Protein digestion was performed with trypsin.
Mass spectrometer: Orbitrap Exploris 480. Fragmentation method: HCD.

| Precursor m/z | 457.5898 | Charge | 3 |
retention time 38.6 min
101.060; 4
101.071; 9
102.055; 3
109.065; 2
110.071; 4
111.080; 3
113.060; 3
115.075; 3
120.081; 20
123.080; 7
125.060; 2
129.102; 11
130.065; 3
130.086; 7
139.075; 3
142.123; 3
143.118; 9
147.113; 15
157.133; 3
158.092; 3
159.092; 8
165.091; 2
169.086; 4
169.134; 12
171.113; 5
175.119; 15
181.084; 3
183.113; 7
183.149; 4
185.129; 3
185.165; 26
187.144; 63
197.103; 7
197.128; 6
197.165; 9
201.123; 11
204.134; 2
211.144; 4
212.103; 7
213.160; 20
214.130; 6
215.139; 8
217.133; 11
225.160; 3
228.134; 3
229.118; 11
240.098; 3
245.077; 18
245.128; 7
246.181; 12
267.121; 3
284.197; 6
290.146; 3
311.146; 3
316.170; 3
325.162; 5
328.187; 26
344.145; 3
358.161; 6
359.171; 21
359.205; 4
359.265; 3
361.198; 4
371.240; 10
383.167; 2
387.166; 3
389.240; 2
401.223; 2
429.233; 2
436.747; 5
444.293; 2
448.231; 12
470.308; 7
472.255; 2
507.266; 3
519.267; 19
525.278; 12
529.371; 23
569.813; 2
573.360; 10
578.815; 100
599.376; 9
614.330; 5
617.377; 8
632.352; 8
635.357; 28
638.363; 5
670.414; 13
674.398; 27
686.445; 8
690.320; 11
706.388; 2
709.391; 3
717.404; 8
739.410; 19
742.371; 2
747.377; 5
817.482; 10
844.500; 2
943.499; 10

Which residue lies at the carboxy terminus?
R, arginine.

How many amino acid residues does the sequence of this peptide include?
Residues: 12.

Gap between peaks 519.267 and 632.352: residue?
The gap amounts to 113.085; the matching residue is leucine or isoleucine (L/I) at residue mass 113.084.

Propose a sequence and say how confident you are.
TLGRPVDIASWR
Posterior probability: 0.99
Also possible: none found

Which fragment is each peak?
{"158.09": "y1-NH3", "159.09": "immonium W", "175.12": "y1", "187.14": "a2", "197.13": "b2-H2O", "215.14": "b2", "328.19": "int VDI", "361.20": "y2", "448.23": "y3", "472.26": "y8²⁺", "519.27": "y4", "569.81": "y10-H2O²⁺", "578.82": "y10²⁺", "632.35": "y5", "635.36": "y11²⁺", "739.41": "b7", "747.38": "y6", "943.50": "y8"}

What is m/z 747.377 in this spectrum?
The signal at m/z 747.377 corresponds to y6, namely the last 6 residues (DIASWR), charge 1+.

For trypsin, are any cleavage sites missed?
Count: 0.